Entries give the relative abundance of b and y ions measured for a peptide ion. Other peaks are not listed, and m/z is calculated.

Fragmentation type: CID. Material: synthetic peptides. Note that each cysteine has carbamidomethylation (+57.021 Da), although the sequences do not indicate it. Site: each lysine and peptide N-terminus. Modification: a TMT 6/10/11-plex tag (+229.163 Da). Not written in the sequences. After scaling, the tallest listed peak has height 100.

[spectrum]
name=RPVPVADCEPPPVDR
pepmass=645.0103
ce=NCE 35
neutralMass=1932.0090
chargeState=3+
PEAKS
290.146,1.0 (y2)
292.164,8.0 (y5^2)
340.690,15.0 (y6^2)
386.271,2.0 (b1)
389.214,4.0 (y3)
425.279,6.0 (b6^2)
482.793,67.0 (b7^2)
483.324,26.0 (b2)
486.267,10.0 (y4)
562.808,14.0 (b8^2)
582.393,10.0 (b3)
583.320,15.0 (y5)
627.329,100.0 (b9^2)
675.856,18.0 (b10^2)
680.373,71.0 (y6)
724.382,3.0 (b11^2)
772.908,1.0 (b12^2)
778.514,4.0 (b5)
809.415,6.0 (y7)
822.443,4.0 (b13^2)
849.551,5.0 (b6)
879.956,32.0 (b14^2)
964.578,6.0 (b7)
969.446,18.0 (y8)
1084.473,2.0 (y9)
1124.608,1.0 (b8)
1155.510,2.0 (y10)
1253.651,12.0 (b9)
1254.578,6.0 (y11)

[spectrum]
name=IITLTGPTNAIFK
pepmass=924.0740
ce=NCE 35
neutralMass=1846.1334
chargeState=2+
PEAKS
343.254,31.0 (b1)
376.276,20.0 (y1)
456.338,36.0 (b2)
523.344,42.0 (y2)
538.819,1.0 (y8^2)
557.386,50.0 (b3)
636.428,22.0 (y3)
670.470,56.0 (b4)
707.465,13.0 (y4)
771.518,78.0 (b5)
821.508,10.0 (y5)
828.539,33.0 (b6)
1019.609,57.0 (y7)
1026.640,5.0 (b8)
1076.630,100.0 (y8)
1140.683,7.0 (b9)
1177.678,88.0 (y9)
1211.720,18.0 (b10)
1290.762,31.0 (y10)
1324.804,26.0 (b11)
1391.810,49.0 (y11)
1471.872,13.0 (b12)
1504.894,40.0 (y12)

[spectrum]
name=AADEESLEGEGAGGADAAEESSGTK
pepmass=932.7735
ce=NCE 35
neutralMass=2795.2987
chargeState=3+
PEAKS
301.207,4.5 (b1)
354.708,1.1 (y5^2)
372.244,6.8 (b2)
376.276,73.9 (y1)
477.323,43.2 (y2)
483.751,3.4 (y7^2)
487.271,10.2 (b3)
519.269,2.3 (y8^2)
534.345,73.9 (y3)
554.788,3.4 (y9^2)
616.314,14.8 (b4)
621.377,60.2 (y4)
647.820,1.1 (y11^2)
676.331,3.4 (y12^2)
704.841,11.4 (y13^2)
708.409,54.6 (y5)
740.360,2.3 (y14^2)
745.357,43.2 (b5)
768.871,11.4 (y15^2)
832.389,19.3 (b6)
833.392,8.0 (y16^2)
837.452,43.2 (y6)
861.903,34.1 (y17^2)
945.473,47.7 (b7)
966.494,40.9 (y7)
982.966,4.5 (y19^2)
1026.482,3.4 (y20^2)
1037.531,34.1 (y8)
1074.515,100.0 (b8)
1091.003,8.0 (y21^2)
1108.568,15.9 (y9)
1131.537,19.3 (b9)
1213.038,6.8 (y23^2)
1223.595,10.2 (y10)
1260.579,86.4 (b10)
1294.632,4.5 (y11)
1317.601,13.6 (b11)
1351.654,4.5 (y12)
1388.638,52.3 (b12)
1408.675,11.4 (y13)
1445.659,14.8 (b13)
1502.681,6.8 (b14)
1573.718,17.0 (b15)
1688.745,9.1 (b16)
1759.782,9.1 (b17)
1830.819,14.8 (b18)
1959.862,2.3 (b19)

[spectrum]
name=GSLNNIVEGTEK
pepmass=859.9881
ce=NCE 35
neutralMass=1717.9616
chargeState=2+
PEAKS
287.192,4.0 (b1)
374.224,15.0 (b2)
376.276,40.0 (y1)
487.308,14.0 (b3)
505.318,15.0 (y2)
601.351,25.0 (b4)
606.366,11.0 (y3)
663.387,100.0 (y4)
715.394,52.0 (b5)
716.896,15.0 (y11^2)
792.430,58.0 (y5)
828.478,75.0 (b6)
891.498,71.0 (y6)
927.546,50.0 (b7)
1004.583,23.0 (y7)
1056.589,77.0 (b8)
1113.610,9.0 (b9)
1118.625,21.0 (y8)
1214.658,12.0 (b10)
1232.668,25.0 (y9)
1343.700,33.0 (b11)
1345.752,8.0 (y10)
1432.785,9.0 (y11)

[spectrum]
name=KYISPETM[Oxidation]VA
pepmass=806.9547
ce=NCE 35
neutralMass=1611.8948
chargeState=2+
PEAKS
587.428,5.6 (b1)
588.855,13.9 (b6^2)
639.379,25.0 (b7^2)
663.302,11.1 (y6)
712.897,83.3 (b8^2)
750.334,11.1 (y7)
762.431,100.0 (b9^2)
863.418,16.7 (y8)
950.608,25.0 (b4)
1176.703,8.3 (b6)
1277.751,2.8 (b7)

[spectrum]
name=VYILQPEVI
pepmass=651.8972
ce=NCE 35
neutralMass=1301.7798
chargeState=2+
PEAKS
457.266,57.4 (y4)
492.302,1.9 (b2)
585.324,9.3 (y5)
605.386,18.5 (b3)
698.408,3.7 (y6)
718.470,5.6 (b4)
846.529,100.0 (b5)
1072.624,7.4 (b7)

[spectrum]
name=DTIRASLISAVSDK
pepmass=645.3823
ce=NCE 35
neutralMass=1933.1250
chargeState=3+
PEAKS
345.197,9.0 (b1)
358.219,5.0 (b4^2)
376.276,59.0 (y1)
393.737,2.0 (b5^2)
418.240,1.0 (y6^2)
437.253,6.0 (b6^2)
446.245,3.0 (b2)
474.782,2.0 (y7^2)
491.303,14.0 (y2)
493.795,11.0 (b7^2)
531.324,2.0 (y8^2)
550.337,20.0 (b8^2)
559.329,5.0 (b3)
574.840,1.0 (y9^2)
578.335,63.0 (y3)
593.853,22.0 (b9^2)
610.358,1.0 (y10^2)
629.372,51.0 (b10^2)
677.403,24.0 (y4)
678.906,37.0 (b11^2)
688.409,2.0 (y11^2)
715.430,2.0 (b4)
722.422,9.0 (b12^2)
744.951,3.0 (y12^2)
748.440,14.0 (y5)
779.936,100.0 (b13^2)
786.467,2.0 (b5)
795.475,17.0 (y13^2)
835.472,26.0 (y6)
873.499,2.0 (b6)
948.556,6.0 (y7)
986.583,4.0 (b7)
1061.640,2.0 (y8)
1099.667,6.0 (b8)
1148.672,1.0 (y9)
1186.699,1.0 (b9)
1219.710,2.0 (y10)
1257.736,4.0 (b10)
1356.805,2.0 (b11)
1558.864,1.0 (b13)

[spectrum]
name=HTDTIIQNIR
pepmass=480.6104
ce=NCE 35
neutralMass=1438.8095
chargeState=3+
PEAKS
175.119,10.0 (y1)
184.118,1.0 (b1^2)
265.656,4.0 (y4^2)
288.203,34.0 (y2)
292.156,25.0 (b3^2)
322.198,51.0 (y5^2)
342.679,39.0 (b4^2)
367.229,16.0 (b1)
378.740,12.0 (y6^2)
399.221,49.0 (b5^2)
402.246,39.0 (y3)
429.264,8.0 (y7^2)
455.763,53.0 (b6^2)
468.277,11.0 (b2)
519.793,21.0 (b7^2)
530.305,100.0 (y4)
537.301,2.0 (y9^2)
576.814,8.0 (b8^2)
583.304,13.0 (b3)
633.356,4.0 (b9^2)
643.389,100.0 (y5)
684.351,29.0 (b4)
756.473,9.0 (y6)
797.435,47.0 (b5)
857.520,8.0 (y7)
910.520,2.0 (b6)
972.547,1.0 (y8)

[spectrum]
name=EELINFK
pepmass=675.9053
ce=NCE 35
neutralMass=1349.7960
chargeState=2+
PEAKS
359.213,36.0 (b1)
375.739,2.0 (y4^2)
376.276,35.0 (y1)
488.255,97.0 (b2)
523.344,41.0 (y2)
601.339,87.0 (b3)
637.387,100.0 (y3)
714.424,63.0 (b4)
750.471,73.0 (y4)
828.466,47.0 (b5)
863.555,70.0 (y5)
975.535,29.0 (b6)
992.598,48.0 (y6)